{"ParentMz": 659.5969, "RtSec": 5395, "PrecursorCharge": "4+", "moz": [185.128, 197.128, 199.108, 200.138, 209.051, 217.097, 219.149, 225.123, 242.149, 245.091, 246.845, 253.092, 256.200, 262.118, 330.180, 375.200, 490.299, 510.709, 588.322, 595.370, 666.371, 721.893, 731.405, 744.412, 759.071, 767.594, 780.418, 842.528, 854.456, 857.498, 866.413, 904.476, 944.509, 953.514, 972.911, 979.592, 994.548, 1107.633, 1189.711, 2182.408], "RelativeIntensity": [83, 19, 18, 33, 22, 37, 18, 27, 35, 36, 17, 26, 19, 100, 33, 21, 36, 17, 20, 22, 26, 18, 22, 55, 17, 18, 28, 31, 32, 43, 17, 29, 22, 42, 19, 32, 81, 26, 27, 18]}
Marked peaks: 588.32 [y4]; 744.41 [y6 +GV]; 857.50 [y7 +L]; 994.55 [y8 +H]; 1107.63 [y9 +I]; 666.37 [y11^2 +SH]; 780.42 [y13^2 +VE]; 904.48 [y15^2 +TF]; 262.12 [b2 +FN]; 375.20 [b3 +I]; 721.89 [y12-18^2]; 245.09 [b2-17]; 199.11 [internal PT]; 242.15 [internal IQ]
Likeliest peptide: FNIQLDPTFVESHIHLGVLHYR, probability 90%
Modifications: none
Formula: C123H183N33O32
Calculated mass: 2634.3707 Da
Share of listed intensity explained: 43%
Organism: Nitrospira moscoviensis
Precursor neutral mass: 2634.358 Da
Stretches of unproven order: F1-N2, Q4-P7, T8-F9, V10-E11, S12-H13, G17-V18, L19-R22

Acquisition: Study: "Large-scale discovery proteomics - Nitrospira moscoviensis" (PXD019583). organism=Nitrospira moscoviensis. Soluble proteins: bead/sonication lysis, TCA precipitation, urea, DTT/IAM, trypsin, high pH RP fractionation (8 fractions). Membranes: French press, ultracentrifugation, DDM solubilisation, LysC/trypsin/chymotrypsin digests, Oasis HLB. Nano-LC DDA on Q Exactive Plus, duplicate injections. Conditions of this sample: run type: fraction series; strain: M-1; genome: NZ_CP011801.1; material: cells; medium: NOB mineral salts medium with nitrite; setting: membrane bioreactor, steady state; extract: soluble protein fraction, high pH reversed-phase fractionated; fraction: high pH fraction 8. Proteolysis was carried out with trypsin.